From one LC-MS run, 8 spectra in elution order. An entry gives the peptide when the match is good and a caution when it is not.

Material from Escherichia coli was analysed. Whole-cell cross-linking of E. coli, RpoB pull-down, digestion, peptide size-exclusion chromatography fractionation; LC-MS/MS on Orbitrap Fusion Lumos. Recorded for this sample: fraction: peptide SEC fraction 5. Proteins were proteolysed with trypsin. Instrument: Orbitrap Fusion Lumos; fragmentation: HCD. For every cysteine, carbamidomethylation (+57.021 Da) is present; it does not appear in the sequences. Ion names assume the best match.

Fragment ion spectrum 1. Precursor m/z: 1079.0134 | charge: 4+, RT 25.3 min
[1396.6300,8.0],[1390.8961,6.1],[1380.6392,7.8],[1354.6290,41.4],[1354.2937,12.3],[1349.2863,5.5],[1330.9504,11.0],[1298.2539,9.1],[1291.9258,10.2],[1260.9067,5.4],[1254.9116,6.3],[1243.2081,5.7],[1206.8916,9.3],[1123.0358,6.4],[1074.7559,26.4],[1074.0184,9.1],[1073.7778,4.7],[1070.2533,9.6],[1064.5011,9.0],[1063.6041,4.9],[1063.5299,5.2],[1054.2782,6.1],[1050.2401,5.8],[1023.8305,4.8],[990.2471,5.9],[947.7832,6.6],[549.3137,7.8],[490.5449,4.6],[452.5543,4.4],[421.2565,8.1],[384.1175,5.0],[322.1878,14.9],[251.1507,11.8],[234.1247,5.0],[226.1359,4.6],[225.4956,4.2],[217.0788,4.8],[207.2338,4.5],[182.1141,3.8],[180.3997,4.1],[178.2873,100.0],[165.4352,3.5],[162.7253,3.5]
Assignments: y36^3+ 13C at 1354.63, b3 at 322.19, y36^3+ at 1354.29, b2 at 251.15, y31^3+ at 1206.89, precursor-18^4+ at 1074.02, y9 at 1064.50, b4 at 421.26, b5 at 549.31, b25^3+ at 947.78, b20^2+ at 1123.04, y33^3+ at 1254.91, y37^4+ at 1050.24
Candidate: IHAVQGSPCVETCQHALDQLIMHSQPTHAVAVFDDENR at M+2, probability 0.55

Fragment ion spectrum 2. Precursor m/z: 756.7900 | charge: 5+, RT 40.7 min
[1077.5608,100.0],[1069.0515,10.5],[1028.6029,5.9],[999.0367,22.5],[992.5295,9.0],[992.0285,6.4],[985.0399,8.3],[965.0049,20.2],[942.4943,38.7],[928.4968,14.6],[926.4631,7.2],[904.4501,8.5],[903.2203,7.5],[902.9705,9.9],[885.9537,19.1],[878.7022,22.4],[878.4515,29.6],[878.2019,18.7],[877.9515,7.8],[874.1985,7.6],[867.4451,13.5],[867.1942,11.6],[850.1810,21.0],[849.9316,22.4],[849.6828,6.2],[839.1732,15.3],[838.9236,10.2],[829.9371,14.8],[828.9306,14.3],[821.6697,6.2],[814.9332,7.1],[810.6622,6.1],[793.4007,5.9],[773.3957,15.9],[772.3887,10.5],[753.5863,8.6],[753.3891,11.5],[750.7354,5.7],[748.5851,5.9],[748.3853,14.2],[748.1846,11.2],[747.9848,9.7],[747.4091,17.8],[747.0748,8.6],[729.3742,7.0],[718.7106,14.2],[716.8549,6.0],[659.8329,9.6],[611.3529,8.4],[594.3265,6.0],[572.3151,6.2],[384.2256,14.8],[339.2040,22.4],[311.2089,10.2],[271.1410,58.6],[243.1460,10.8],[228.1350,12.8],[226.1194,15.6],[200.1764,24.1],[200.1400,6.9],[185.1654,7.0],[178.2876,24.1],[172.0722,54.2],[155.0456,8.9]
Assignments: b21^2+ at 1077.56, b3 at 271.14, b2 at 172.07, int(QLP) at 339.20, b18^2+ at 965.00, int(PAG) at 226.12, b4 at 384.23, b21^3+ at 718.71, precursor-17^5+ at 753.39, a3 at 243.15, b21-17^2+ at 1069.05, b2-17 at 155.05, precursor-17^5+ 13C at 753.59, b6 at 611.35, y17^2+ at 926.46, b6-17 at 594.33, y9 at 1028.60
Candidate: GNVINLSLGFSHPVDHQLPAGITAECPTQTEIVLK with an aluminium ion in place of three protons (+23.958 Da); the site is not settled, probability 0.40

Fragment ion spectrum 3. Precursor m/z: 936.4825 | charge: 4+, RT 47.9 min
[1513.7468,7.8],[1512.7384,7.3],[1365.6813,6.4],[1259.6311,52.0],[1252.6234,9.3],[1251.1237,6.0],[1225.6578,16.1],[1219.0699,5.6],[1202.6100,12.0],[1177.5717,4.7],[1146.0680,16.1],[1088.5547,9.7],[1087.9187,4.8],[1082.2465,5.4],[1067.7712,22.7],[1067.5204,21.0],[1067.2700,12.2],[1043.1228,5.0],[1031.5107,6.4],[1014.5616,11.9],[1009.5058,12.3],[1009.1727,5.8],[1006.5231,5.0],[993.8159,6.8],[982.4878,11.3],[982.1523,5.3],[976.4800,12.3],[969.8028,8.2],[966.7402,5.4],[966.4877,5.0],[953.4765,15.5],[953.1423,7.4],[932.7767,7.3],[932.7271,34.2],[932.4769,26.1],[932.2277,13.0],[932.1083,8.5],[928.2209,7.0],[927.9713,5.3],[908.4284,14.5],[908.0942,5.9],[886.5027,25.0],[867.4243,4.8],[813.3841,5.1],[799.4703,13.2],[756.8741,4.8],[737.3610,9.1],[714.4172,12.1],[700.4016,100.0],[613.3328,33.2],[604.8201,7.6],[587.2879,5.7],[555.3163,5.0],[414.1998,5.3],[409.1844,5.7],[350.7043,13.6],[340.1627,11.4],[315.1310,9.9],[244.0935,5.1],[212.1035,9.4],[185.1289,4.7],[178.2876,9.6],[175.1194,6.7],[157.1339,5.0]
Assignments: -
Candidate: no reliable match

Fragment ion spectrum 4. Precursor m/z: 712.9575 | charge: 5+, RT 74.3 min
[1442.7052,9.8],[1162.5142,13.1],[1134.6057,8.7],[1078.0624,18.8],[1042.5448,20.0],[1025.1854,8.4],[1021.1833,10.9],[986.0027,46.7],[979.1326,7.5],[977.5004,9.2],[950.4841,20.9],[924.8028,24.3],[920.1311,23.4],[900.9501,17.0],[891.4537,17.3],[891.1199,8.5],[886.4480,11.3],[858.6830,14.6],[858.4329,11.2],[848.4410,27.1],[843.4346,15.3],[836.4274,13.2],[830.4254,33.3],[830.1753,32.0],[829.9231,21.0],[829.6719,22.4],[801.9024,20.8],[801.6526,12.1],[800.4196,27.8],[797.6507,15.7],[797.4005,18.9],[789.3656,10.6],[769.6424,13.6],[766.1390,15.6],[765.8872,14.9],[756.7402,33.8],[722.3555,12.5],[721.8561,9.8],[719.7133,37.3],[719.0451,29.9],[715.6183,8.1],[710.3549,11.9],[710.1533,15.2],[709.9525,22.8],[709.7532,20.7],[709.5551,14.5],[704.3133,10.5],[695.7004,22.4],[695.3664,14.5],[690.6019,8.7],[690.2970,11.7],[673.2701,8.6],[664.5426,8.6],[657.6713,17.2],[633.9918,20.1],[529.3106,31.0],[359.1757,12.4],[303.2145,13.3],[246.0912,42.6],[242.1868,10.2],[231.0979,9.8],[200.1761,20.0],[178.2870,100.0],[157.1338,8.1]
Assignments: y16^2+ at 986.00, b2 at 246.09, y19^3+ at 756.74, y4 at 529.31, y18^3+ at 719.05, y20^3+ at 800.42, y23^3+ at 924.80, precursor-17^5+ 13C2 at 709.95, y17^3+ 13C at 695.70, y15^2+ at 950.48, precursor-17^5+ 13C at 709.75, y15^3+ at 633.99, y17^2+ at 1042.54, y18^2+ at 1078.06, y22^3+ 13C at 891.45, y16^3+ at 657.67, y14^2+ at 900.95, y21^3+ at 843.43, precursor-17^5+ 13C3 at 710.15, precursor-17^5+ at 709.56, y17^3+ at 695.37, y2 at 303.21, y13^2+ at 836.43, b10 at 1162.51, y11^2+ 13C at 722.36, b3 at 359.18, b6 at 690.30, b7 at 789.37, y11^2+ at 721.86, int(ET) at 231.10, y11 at 1442.71, y19^2+ at 1134.61, b6-17 at 673.27, y22^3+ at 891.12, y26^3+ at 1025.19
Candidate: MNLEMAVTE[Methyl]EMLAIAVETKPHFCCLVPEKR, probability 0.45 / MNLEMAVTEE[Methyl]MLAIAVETKPHFCCLVPEKR, probability 0.45
Taxon: Escherichia coli

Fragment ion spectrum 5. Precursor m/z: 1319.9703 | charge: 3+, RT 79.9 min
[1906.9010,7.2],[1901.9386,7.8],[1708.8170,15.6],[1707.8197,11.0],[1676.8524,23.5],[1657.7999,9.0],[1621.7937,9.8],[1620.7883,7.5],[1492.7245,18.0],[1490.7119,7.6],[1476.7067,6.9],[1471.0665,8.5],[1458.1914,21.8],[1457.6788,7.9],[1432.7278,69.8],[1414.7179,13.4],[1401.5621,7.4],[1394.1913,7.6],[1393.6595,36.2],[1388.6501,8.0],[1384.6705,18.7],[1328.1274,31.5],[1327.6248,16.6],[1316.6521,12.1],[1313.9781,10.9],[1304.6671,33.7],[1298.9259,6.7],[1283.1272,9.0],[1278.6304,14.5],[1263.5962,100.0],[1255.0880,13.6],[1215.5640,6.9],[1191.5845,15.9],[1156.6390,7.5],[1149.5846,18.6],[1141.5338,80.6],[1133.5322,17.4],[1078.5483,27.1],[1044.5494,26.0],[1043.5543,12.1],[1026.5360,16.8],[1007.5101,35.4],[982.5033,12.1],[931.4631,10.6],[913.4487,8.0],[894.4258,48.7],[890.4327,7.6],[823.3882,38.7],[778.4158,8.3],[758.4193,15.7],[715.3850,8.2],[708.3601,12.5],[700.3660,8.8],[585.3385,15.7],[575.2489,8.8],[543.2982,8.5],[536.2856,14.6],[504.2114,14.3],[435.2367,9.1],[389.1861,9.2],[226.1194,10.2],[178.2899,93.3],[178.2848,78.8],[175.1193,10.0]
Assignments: y22^2+ at 1263.60, y20^2+ at 1141.53, b13 at 1432.73, y7 at 894.43, y6 at 823.39, y12 at 1393.66, y8 at 1007.51, b12 at 1304.67, y23^2+ 13C at 1328.13, y9 at 1078.55, b10 at 1044.55, b15 at 1676.85, y25^2+ 13C at 1458.19, y10 at 1149.58, y13 at 1492.72, b10-18 at 1026.54, y23^2+ at 1327.62, b11 at 1191.58, y15 13C at 1708.82, y11 at 1278.63, int(PQYD) at 504.21, y22-17^2+ at 1255.09, b13-18 at 1414.72, y5 at 708.36, y15 at 1707.82, precursor-18^3+ at 1313.98, b9 at 931.46, int(QP) at 226.12, y14 13C at 1621.79, int(M[Oxidation]LQ) at 389.19, int(PQYDA) at 575.25, b5 at 543.30, b7 at 715.39, b9-18 at 913.45, y25^2+ at 1457.68, y14 at 1620.79
Candidate: VLCGITADTIM[Oxidation]LQPFPQYDASQVDEAALADTEW[Dioxidation]LK, probability 0.85
Taxon: Escherichia coli

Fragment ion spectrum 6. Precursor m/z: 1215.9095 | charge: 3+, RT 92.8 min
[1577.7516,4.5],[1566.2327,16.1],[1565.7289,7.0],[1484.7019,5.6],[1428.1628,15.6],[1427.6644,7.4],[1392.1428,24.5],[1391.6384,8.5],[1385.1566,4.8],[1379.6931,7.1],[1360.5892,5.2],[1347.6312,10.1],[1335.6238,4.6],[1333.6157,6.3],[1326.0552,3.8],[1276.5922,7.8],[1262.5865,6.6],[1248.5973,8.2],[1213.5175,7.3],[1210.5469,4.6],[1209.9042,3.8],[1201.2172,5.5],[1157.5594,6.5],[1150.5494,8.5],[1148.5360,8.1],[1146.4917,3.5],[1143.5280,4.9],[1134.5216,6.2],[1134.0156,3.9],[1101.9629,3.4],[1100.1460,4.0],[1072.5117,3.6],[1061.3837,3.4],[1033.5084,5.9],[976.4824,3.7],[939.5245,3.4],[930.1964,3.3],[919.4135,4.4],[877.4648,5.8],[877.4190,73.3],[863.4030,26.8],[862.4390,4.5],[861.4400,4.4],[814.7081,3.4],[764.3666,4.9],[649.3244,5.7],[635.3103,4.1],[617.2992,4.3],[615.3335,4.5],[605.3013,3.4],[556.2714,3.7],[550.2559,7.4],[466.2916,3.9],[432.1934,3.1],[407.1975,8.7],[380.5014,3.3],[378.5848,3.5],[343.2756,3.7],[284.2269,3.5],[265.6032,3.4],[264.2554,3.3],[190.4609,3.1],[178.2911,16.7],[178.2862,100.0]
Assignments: y7 at 877.42, y12 at 1347.63, y3 at 407.20, b12-18 at 1248.60, y10 at 1148.54, y11 at 1276.59, y4 at 550.26, b13 at 1379.69, y20^2+ 13C at 1134.52, y9 at 1033.51, y5 at 649.32, b6 at 764.37, b15-18 at 1577.75, b5 at 617.30, y20^2+ at 1134.02, precursor-18^3+ at 1209.90, y8 at 976.48
Candidate: ITECLFSGSLSALSEADFEQLAQDGVPMVE[Methyl]MEK, probability 0.40

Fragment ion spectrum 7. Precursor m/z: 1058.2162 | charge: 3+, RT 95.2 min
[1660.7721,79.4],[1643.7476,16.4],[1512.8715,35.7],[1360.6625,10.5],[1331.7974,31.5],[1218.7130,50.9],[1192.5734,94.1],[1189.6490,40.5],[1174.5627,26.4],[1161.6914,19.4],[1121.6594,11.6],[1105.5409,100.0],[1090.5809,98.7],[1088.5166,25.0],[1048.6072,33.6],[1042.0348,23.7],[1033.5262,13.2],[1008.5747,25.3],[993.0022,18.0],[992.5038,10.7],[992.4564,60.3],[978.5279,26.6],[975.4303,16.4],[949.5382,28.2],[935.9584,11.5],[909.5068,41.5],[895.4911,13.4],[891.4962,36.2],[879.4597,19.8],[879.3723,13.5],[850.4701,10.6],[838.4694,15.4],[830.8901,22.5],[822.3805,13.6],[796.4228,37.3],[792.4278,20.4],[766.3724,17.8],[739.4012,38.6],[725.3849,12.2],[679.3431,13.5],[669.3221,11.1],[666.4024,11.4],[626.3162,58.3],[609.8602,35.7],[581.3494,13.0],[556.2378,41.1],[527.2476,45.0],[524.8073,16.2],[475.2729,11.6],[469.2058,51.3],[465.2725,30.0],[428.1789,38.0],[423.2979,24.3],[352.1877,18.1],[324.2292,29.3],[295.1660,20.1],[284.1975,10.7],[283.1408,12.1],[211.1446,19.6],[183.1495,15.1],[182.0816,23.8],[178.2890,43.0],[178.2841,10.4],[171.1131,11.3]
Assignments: b10 at 1105.54, y10 at 1090.58, b11 at 1192.57, b16 at 1660.77, b9 at 992.46, int(PSQDVV) at 626.32, int(PANGE) at 469.21, int(PSQDV) at 527.25, y11 at 1189.65, int(PSQD) at 428.18, y14 at 1512.87, y4 at 465.27, int(PII) at 324.23, b11-18 at 1174.56, b10-17 at 1088.52, int(PIIV) at 423.30, y1 at 182.08, y2 at 295.17, y3 at 352.19, b9-17 at 975.43, b16-17 at 1643.75, b8 at 879.37, int(PAN) at 283.14, int(LGL) at 284.20, b13 at 1360.66
Candidate: ALMM[Oxidation]STNNILSPANGEPIIVPSQDVVLGLY, probability 0.45 / ALM[Oxidation]MSTNNILSPANGEPIIVPSQDVVLGLY, probability 0.40
Taxon: Escherichia coli

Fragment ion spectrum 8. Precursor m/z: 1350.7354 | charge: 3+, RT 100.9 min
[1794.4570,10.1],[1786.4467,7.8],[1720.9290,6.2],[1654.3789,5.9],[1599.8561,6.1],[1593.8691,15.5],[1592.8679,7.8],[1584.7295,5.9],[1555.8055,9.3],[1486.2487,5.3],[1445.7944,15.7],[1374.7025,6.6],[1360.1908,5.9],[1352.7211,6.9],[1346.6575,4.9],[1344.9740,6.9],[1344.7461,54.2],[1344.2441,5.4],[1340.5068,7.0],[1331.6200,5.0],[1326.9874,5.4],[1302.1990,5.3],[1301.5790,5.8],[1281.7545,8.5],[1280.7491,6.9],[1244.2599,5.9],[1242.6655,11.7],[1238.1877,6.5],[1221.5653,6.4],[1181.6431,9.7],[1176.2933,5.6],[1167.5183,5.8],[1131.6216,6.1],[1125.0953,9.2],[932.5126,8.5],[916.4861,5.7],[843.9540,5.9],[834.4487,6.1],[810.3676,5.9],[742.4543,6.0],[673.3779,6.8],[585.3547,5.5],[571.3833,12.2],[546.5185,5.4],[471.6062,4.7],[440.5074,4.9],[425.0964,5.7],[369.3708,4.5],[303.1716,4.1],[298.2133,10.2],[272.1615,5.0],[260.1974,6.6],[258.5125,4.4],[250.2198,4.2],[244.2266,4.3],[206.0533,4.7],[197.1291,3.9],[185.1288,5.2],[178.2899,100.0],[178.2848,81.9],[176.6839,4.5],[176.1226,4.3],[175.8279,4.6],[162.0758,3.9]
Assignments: y12 at 1344.75, y13 at 1445.79, y14 13C at 1593.87, y5 at 571.38, b11 at 1242.67, b3 at 298.21, b14-18 at 1555.81, y12-64 13C at 1281.75, y8 at 932.51, y14 at 1592.87, y12-64 at 1280.75, y2 at 260.20, y15 at 1720.93, b7 at 742.45, y16-17^2+ at 916.49, b2 at 185.13, int(TGL) at 272.16
Candidate: ALLYPLAEEELMSIILQTGLQQFTPTTLVDM[Oxidation]PTLLK at M+3, probability 0.45 / ALLYPLAEEELMSIILQTGLQ[Deamidated]QFTPTTLVDM[Oxidation]PTLLK at M+2, probability 0.25 / ALLYPLAEEELMSIILQ[Deamidated]TGLQQFTPTTLVDM[Oxidation]PTLLK at M+2, probability 0.15
Taxon: Escherichia coli